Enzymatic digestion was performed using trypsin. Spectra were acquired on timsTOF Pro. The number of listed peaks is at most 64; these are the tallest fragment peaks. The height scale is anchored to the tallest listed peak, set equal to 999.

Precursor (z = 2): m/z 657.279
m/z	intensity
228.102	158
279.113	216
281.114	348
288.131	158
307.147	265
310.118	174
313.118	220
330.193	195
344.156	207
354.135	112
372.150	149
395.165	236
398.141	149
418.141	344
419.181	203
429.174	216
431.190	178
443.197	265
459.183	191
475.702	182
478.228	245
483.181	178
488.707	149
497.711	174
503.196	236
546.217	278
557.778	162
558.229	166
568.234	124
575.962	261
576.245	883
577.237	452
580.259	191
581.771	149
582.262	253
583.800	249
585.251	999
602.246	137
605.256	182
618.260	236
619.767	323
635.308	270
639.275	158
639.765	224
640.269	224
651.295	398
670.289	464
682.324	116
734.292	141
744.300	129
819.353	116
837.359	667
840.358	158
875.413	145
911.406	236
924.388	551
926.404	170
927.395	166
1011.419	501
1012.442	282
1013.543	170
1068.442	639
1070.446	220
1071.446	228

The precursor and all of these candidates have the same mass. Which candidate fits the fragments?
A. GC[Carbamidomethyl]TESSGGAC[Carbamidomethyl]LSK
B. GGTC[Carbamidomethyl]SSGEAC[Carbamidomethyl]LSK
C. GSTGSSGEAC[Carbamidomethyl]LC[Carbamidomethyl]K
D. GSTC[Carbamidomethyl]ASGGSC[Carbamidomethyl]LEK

Answer: C
A count of matched b and y ions gives 1 for A, 0 for B, 10 for C and 2 for D.

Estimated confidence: 0.99
Interpreted peaks: 307.147 y2, 580.259 y4, 651.295 y5, 837.359 y7, 419.181 y7^2+, 924.388 y8, 1011.419 y9, 1068.442 y10, 585.251 y11^2+, 734.292 b9, 819.353 y7-H2O, 576.245 y11-H2O^2+, 619.767 y12-H2O^2+, 228.102 b3-H2O, 372.150 b5-H2O, 459.183 b6-H2O, 418.141 int. GEAC[Carbamidomethyl]